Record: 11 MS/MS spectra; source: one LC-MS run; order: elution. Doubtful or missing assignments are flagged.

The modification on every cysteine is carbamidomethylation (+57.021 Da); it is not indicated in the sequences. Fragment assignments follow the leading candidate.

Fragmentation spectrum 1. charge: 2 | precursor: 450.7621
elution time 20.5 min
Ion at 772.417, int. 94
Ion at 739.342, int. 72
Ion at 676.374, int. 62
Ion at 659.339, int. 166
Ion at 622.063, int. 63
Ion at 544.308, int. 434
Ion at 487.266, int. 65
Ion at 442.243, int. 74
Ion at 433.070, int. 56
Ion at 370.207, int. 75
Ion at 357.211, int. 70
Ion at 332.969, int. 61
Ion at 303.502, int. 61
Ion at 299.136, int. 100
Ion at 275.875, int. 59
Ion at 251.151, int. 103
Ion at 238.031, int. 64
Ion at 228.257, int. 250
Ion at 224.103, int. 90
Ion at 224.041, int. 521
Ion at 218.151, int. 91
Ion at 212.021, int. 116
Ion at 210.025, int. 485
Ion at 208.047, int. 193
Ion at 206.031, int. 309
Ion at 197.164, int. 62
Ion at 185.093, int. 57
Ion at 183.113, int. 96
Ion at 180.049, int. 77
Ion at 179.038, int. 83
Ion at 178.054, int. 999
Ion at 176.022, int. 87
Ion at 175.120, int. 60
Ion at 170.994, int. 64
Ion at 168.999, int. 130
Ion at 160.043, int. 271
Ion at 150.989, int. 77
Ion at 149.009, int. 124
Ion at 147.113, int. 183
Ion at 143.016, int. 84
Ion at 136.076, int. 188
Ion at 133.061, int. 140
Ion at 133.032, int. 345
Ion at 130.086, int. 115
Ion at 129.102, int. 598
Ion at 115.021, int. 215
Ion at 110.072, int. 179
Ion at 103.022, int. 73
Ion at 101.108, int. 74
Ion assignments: 147.11: y1, 544.31: y5, 659.34: y6, 772.42: y7, 357.21: b3, 129.10: y1-H2O, 130.09: y1-NH3, 101.11: a1, 442.24: p-NH3 2+
Peptide: KLDPSNVK
ID confidence: favoured
Observed mass: 899.510 Da

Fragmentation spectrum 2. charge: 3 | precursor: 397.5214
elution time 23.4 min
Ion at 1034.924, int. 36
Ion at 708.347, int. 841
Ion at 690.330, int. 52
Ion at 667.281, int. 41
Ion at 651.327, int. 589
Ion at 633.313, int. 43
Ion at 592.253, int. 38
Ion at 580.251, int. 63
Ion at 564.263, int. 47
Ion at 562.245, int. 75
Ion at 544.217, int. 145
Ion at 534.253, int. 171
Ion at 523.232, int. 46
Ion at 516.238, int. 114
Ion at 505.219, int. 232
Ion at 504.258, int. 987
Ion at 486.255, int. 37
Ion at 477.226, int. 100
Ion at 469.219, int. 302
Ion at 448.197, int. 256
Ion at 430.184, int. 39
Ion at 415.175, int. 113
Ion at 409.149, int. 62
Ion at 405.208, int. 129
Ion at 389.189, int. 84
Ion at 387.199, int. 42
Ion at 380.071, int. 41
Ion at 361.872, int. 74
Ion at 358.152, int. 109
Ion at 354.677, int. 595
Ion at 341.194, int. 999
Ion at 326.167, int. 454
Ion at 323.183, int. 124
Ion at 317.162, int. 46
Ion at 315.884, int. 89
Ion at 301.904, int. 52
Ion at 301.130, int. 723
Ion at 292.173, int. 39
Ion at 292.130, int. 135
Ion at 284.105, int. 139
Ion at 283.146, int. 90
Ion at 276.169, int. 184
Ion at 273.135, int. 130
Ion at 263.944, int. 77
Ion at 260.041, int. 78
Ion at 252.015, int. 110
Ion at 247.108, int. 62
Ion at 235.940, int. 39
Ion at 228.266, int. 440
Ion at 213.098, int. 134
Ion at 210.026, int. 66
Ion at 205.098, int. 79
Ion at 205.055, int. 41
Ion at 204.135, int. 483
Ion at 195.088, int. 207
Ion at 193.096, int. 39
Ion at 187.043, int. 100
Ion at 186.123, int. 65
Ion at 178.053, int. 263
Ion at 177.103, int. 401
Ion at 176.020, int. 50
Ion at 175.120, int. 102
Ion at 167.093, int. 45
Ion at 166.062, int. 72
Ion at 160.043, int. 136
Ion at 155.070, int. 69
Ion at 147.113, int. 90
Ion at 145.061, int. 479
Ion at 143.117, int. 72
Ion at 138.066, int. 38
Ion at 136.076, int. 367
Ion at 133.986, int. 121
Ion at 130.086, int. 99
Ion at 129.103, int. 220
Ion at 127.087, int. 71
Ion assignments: 175.12: y1, 276.17: y2, 405.21: y3, 534.25: y4, 301.13: b2, 415.18: b3, 544.22: b4, 387.20: y3-H2O, 516.24: y4-H2O, 273.14: a2, 136.08: Y immonium
Peptide: YHNELEETR
ID confidence: probable
Share of listed intensity explained: 17%; Protein match: ATP synthase subunit b (LOC112459063, A0A6J1QDD4); Observed mass: 1189.542 Da

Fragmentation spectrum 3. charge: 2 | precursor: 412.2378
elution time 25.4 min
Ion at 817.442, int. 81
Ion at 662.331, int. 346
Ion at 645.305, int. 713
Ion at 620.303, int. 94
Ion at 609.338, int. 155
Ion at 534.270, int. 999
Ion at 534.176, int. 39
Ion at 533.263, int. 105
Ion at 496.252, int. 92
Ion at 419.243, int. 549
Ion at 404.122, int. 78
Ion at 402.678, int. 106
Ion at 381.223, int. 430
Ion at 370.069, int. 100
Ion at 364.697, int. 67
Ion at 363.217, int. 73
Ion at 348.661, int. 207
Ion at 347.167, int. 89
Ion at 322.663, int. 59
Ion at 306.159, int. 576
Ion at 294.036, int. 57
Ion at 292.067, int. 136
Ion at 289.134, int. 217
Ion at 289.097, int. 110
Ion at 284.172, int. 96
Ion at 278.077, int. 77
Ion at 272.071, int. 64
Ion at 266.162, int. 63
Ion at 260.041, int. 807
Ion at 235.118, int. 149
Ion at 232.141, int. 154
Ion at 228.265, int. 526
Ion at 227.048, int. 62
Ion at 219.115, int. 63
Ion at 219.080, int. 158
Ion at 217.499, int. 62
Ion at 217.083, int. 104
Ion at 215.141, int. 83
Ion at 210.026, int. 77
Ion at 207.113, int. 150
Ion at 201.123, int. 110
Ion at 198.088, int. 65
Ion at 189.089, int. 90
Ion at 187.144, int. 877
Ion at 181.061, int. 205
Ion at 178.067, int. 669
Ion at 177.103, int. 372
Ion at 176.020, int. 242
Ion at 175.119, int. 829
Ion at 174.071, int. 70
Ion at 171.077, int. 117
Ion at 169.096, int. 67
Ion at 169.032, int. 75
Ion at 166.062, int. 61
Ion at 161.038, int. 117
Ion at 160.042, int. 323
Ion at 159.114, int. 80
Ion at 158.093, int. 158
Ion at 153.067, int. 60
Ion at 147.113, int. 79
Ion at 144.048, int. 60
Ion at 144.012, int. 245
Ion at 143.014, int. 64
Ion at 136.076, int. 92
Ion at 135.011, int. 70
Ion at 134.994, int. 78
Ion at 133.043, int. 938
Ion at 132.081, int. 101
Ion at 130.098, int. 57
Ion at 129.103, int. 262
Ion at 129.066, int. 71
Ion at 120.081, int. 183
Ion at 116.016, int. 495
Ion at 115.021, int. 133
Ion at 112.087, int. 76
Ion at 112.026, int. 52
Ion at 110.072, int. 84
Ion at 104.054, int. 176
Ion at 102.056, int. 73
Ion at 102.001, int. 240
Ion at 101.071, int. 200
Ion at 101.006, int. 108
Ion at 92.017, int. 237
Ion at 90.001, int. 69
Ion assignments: 147.11: y1, 284.17: y2, 381.22: y3, 496.25: y4, 609.34: y5, 215.14: b2, 129.10: y1-H2O, 266.16: y2-H2O, 363.22: y3-H2O, 187.14: a2, 110.07: H immonium
Peptide: TIIDPHK
ID confidence: favoured
Observed mass: 822.461 Da

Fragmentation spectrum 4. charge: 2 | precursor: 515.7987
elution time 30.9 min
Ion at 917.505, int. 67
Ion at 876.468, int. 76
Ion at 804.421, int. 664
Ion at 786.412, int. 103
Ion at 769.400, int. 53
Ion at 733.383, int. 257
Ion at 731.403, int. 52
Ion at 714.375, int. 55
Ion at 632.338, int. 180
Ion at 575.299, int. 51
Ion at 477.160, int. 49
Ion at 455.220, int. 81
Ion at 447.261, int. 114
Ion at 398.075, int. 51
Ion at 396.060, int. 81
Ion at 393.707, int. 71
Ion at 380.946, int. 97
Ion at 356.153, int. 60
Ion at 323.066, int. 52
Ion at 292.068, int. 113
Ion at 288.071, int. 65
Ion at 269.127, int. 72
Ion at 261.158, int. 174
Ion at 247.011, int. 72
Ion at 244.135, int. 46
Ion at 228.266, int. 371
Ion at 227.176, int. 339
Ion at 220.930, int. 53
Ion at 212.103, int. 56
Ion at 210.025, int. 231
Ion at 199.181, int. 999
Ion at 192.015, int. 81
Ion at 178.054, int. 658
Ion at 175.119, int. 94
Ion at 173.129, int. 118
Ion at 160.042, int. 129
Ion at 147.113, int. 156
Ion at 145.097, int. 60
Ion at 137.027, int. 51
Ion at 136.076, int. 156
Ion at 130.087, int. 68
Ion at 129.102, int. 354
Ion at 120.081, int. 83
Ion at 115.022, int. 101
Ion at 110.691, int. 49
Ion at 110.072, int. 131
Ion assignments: 147.11: y1, 261.16: y2, 447.26: y4, 632.34: y7, 733.38: y8, 804.42: y9, 917.51: y10, 227.18: b2, 129.10: y1-H2O, 130.09: y1-NH3, 786.41: y9-H2O, 393.71: y9-H2O 2+, 199.18: a2
Peptide: IIATGGASVNK
ID confidence: secure
Share of listed intensity explained: 50%; Protein match: Xylulose kinase (DBV15_11805, A0A4S2KEL4); Observed mass: 1029.583 Da

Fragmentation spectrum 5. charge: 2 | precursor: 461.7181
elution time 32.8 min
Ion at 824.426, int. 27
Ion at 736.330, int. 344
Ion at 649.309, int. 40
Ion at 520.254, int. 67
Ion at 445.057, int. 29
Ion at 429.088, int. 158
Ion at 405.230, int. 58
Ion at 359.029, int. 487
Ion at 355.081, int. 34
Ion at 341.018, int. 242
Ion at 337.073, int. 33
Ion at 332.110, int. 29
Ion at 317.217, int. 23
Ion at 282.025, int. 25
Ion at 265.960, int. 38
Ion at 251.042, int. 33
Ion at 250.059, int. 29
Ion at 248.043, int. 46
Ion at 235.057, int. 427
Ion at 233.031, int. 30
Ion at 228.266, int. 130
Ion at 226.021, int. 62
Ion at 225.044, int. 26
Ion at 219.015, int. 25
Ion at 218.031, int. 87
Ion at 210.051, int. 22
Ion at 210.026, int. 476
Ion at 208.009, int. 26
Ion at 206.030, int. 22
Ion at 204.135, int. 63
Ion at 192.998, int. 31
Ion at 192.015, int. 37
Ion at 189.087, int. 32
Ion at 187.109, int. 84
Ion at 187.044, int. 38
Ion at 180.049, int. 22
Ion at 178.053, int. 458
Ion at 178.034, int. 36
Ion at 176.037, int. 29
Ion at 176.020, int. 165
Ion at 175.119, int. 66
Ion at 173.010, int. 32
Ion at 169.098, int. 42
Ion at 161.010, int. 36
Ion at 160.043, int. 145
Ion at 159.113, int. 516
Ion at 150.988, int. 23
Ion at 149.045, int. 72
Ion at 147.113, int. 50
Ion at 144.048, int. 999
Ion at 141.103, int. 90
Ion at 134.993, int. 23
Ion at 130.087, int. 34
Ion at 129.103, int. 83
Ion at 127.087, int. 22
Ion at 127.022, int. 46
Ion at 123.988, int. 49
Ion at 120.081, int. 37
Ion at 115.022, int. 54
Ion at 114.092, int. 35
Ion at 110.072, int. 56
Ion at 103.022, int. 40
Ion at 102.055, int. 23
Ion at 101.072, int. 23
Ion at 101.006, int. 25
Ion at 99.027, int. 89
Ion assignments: 175.12: y1, 405.23: y3, 520.25: y4, 649.31: y5, 736.33: y6, 187.11: b2, 169.10: b2-H2O, 159.11: a2, 102.06: E immonium
Peptide: SVSEDMVR
ID confidence: favoured
Observed mass: 921.422 Da

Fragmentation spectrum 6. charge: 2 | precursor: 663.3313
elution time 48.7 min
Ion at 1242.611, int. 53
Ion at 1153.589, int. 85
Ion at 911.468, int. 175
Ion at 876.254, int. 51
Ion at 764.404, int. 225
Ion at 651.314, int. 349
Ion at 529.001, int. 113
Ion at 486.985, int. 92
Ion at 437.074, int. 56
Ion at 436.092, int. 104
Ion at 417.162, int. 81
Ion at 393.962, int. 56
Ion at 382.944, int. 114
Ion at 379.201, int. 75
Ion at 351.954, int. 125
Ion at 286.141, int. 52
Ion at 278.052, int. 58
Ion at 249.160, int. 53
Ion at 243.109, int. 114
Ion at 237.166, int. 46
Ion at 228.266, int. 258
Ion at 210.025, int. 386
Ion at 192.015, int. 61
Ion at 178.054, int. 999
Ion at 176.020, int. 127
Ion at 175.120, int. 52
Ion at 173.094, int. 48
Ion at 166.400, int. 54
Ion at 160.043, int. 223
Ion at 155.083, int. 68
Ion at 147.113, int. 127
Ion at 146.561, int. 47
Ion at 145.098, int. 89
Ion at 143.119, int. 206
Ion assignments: 147.11: y1, 379.20: y3, 651.31: y6, 764.40: y7, 911.47: y8, 1153.59: y11, 173.09: b2, 155.08: b2-H2O, 145.10: a2, 243.11: internal GGQ
Peptide: ATGGQFIGSQTMK
ID confidence: probable
Share of listed intensity explained: 28%; Observed mass: 1324.648 Da

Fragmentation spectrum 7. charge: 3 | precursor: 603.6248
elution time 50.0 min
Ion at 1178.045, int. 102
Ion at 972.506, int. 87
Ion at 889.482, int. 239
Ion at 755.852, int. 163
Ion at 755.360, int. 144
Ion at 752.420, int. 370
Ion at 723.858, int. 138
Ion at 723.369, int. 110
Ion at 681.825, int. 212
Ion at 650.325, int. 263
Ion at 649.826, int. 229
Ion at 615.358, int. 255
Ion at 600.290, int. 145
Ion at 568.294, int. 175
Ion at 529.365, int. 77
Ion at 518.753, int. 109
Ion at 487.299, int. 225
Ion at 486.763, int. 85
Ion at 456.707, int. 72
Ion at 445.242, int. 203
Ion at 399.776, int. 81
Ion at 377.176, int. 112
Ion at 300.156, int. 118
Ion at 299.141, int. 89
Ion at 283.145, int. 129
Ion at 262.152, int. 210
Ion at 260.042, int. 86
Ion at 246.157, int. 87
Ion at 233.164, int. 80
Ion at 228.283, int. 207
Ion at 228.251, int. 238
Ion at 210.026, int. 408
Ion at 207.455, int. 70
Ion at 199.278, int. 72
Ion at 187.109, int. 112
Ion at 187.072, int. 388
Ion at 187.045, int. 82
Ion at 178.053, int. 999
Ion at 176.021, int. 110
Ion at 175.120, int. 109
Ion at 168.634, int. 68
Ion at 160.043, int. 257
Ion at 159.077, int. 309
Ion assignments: 175.12: y1, 246.16: y2, 487.30: y4, 615.36: y5, 752.42: y6, 889.48: y7, 445.24: y7 2+, 600.29: y9 2+, 681.83: y10 2+, 755.36: y11 2+, 187.07: b2, 300.16: b3, 568.29: y9-CH4SO 2+, 649.83: y10-CH4SO 2+, 159.08: a2, 650.33: y10-CH4SO 2+ M+1
Peptide: GELFYYM(ox)HHQIQAR
ID confidence: secure
Share of listed intensity explained: 44%; Observed mass: 1807.853 Da

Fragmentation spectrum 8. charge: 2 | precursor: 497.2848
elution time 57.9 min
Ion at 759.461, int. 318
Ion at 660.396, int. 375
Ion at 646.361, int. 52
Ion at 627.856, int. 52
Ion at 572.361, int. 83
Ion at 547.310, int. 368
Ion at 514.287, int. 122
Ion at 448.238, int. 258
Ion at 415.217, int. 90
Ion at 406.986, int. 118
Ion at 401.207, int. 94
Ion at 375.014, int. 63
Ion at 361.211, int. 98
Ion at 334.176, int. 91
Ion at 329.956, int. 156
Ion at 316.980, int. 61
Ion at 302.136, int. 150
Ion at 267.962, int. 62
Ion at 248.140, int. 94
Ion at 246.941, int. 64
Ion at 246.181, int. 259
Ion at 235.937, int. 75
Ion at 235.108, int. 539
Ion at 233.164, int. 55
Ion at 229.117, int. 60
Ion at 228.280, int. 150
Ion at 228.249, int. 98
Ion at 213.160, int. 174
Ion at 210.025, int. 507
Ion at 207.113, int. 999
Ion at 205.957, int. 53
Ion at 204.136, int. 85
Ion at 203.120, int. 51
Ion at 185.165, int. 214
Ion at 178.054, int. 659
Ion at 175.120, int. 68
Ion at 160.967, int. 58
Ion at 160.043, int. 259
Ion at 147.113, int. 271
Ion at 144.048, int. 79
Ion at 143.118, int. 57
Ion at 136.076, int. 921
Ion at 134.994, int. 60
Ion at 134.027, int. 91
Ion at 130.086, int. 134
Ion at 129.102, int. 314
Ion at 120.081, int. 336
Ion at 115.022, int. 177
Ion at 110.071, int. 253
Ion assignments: -
Peptide: no confident match
Observed mass: 992.555 Da

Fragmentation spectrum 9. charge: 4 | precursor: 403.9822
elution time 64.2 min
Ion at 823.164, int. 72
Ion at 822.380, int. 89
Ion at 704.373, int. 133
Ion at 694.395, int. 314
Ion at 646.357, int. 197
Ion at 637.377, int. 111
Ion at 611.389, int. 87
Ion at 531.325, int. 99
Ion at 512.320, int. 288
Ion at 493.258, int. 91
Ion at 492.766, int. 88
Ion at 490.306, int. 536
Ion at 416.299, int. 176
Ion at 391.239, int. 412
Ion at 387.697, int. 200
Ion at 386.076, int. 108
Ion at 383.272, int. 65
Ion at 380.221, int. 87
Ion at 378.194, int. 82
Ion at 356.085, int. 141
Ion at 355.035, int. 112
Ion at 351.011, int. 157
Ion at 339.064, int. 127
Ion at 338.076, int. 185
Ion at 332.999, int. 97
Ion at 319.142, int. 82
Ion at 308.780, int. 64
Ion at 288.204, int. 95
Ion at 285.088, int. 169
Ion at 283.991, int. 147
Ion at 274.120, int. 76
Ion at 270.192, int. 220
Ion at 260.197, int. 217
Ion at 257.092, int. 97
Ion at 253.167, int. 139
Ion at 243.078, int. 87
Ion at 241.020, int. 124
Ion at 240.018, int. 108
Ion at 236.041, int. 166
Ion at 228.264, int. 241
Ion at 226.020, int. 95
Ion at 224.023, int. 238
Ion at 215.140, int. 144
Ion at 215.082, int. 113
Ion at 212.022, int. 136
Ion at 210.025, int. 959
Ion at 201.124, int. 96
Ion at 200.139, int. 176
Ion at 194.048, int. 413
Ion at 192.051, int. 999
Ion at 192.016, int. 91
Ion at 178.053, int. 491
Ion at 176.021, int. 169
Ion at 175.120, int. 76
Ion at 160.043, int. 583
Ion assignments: 416.30: y3, 531.33: y4, 646.36: y5, 380.22: y6 2+, 270.19: b2, 383.27: b3, 512.32: b4, 611.39: b5, 200.14: y3-NH3 2+, 492.77: y8-H2O 2+, 493.26: y8-NH3 2+, 253.17: b2-NH3
Peptide: LRIEVENIDDIRK
ID confidence: secure
Share of listed intensity explained: 16%; Observed mass: 1611.900 Da

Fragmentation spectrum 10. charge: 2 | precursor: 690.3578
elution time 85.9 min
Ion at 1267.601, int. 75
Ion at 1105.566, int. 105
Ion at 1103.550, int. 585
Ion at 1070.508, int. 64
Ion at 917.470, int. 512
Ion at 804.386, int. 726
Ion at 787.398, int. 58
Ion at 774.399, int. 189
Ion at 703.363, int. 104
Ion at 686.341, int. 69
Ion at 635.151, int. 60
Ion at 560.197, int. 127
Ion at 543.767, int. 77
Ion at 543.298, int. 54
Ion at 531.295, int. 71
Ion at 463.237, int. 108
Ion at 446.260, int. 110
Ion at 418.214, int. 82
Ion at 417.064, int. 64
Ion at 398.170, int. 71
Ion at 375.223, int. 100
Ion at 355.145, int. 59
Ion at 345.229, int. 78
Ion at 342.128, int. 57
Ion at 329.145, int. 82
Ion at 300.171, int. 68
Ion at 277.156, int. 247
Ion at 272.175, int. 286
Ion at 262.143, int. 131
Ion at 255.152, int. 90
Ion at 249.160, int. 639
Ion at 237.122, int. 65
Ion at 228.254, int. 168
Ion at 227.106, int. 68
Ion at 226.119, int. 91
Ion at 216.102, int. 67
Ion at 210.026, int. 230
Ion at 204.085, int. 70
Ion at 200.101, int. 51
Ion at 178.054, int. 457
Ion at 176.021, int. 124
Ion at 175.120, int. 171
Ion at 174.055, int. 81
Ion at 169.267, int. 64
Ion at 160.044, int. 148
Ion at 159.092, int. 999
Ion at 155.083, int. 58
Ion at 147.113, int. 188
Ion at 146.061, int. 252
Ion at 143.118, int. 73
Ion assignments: 175.12: y1, 345.23: y3, 531.30: y5, 804.39: y8, 917.47: y9, 1103.55: y10, 277.16: b2, 463.24: b3, 543.77: y10-NH3 2+, 249.16: a2, 272.18: internal IW-CO, 300.17: internal IW, 159.09: W immonium
Peptide: YIWIDGTGEGLR
ID confidence: favoured
Observed mass: 1378.701 Da

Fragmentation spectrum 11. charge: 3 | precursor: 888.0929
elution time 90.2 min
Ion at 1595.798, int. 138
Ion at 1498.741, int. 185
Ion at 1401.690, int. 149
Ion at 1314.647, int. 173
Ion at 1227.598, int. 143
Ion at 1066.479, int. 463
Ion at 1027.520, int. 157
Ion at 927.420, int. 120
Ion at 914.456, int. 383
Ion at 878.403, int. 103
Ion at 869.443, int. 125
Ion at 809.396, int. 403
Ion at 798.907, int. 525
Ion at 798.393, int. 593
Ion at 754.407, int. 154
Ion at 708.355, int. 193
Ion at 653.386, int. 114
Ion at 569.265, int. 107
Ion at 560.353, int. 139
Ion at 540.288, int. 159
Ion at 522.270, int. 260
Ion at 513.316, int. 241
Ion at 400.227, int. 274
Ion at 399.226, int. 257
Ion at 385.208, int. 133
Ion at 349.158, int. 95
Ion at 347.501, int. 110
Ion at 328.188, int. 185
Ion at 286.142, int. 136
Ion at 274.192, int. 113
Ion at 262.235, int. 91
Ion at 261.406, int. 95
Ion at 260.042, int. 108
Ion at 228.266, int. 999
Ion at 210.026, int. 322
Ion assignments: -
Peptide: not identified
Observed mass: 2661.257 Da

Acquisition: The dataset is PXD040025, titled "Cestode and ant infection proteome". The sample originates from Temnothorax nylanderi. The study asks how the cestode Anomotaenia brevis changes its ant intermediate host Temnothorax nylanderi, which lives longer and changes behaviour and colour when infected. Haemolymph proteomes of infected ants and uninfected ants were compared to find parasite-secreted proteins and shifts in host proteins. Digestion was done with trypsin. Acquisition details: instrument Q Exactive HF, fragmentation HCD.